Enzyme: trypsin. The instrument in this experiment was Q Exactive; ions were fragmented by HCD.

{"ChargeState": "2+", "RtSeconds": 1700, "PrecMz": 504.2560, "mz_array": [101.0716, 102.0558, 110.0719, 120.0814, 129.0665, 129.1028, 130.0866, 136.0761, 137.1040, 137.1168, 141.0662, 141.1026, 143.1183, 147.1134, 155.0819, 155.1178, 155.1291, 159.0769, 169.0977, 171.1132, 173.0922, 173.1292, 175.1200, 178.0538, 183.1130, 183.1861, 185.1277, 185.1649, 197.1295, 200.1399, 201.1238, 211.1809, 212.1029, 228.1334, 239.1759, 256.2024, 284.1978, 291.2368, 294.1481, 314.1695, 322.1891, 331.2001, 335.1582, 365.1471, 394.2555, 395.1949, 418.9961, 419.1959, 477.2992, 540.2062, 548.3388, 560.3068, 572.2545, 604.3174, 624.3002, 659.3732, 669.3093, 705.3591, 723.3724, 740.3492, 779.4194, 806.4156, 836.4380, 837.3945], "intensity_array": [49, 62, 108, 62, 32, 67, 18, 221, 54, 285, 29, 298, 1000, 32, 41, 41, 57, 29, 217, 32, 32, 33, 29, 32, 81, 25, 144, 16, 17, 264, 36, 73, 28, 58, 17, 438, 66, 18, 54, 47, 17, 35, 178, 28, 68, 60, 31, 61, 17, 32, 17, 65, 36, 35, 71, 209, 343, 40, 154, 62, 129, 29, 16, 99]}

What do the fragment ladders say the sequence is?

Taking the precursor at m/z 504.2560 with its charge of 2+, we get a neutral mass of 1006.497 Da.

y series | from C-terminus | start H2O + H+ (19.018):
y1 185.1277: +166.1099 = R(+10.01)
y2 314.1695: +129.0418 = E
y4 572.2545: +258.0850 = tentatively E + E
y5 669.3093: +97.0548 = P
y6 740.3492: +71.0399 = A
y7 837.3945: +97.0453 = P
Gap from the last y ion to MH+: 170.11 = maybe A + V, or G + L/I; order not shown

Partial sequence: <gap 170.11>PAP<gap 258.0850>ER(+10.01).

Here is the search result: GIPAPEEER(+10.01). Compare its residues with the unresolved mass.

170.11 Da is GI, whose residues add up to 170.106.
258.0850 Da is EE, whose residues add up to 258.085.
Its calculated mass is 1006.496 Da, and the precursor gives 1006.497.

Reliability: firm
Annotation: 143.1183 = a2 | 669.3093 = y5 | 335.1582 = y5^2 | 185.1277 = y1 | 837.3945 = y7 | 102.0558 = immonium E | 740.3492 = y6 | 419.1959 = y7^2 | 395.1949 = PAPE internal | 314.1695 = y2 | 572.2545 = y4 | 171.1132 = b2